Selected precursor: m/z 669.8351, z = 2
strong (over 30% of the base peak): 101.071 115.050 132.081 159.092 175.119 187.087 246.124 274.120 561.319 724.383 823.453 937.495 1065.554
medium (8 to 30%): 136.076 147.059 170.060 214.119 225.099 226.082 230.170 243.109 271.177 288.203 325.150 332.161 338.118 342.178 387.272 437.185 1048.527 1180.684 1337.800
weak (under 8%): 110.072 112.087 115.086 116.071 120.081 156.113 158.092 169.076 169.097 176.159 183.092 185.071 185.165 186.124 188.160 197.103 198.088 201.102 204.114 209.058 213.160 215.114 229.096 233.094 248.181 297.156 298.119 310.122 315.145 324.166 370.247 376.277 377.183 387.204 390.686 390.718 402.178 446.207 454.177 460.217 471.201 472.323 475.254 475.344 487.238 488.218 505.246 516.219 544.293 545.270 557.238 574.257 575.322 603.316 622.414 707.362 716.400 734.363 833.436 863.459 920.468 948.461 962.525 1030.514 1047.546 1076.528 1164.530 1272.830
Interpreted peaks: 175.119 -> y1, 288.203 -> y2, 387.272 -> y3, 561.319 -> y4, 724.383 -> y5, 823.453 -> y6, 937.495 -> y7, 1065.554 -> y8, 274.120 -> b2, 402.178 -> b3, 516.219 -> b4, 158.092 -> y1-NH3, 271.177 -> y2-NH3, 370.247 -> y3-NH3, 544.293 -> y4-NH3, 707.362 -> y5-NH3, 920.468 -> y7-NH3, 1048.527 -> y8-NH3, 246.124 -> a2, 185.165 -> int VL-CO, 186.124 -> int NV-CO, 213.160 -> int VL, 214.119 -> int NV, 215.114 -> int QN-CO, 243.109 -> int QN, 310.122 -> int YC[+71.0371]-CO, 315.145 -> int WQ, 338.118 -> int YC[+71.0371], 342.178 -> int QNV, 377.183 -> int NVY, 387.204 -> int C[+71.0371]VL, 437.185 -> int VYC[+71.0371], 101.071 -> immonium Q, 112.087 -> immonium R-NH3, 136.076 -> immonium Y, 159.092 -> immonium W
Putative IDs:
1. SWQNVYC[+71.0371]VLR (99%)
Modifications: propionamide on C7
Error: +0.5 ppm
Matched intensity: 64%
Source protein: Spectrin beta chain (Sptbn2, Q68FG2)
Position in protein: 2242-2251
Protein's organism: Mus musculus
Measured neutral mass: 1337.656 Da
Order not fixed by the main ion series: S1-W2

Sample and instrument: The sample under study is from Mus musculus. Experimental condition: material: brain myelin; mixed conditions: wild type and FA2H knockout at 6, 13 and 17 months. The proteins had been digested by trypsin. Which instrument? LTQ Orbitrap Velos. Fragments with a clear isotope pattern were recalculated as singly charged ions.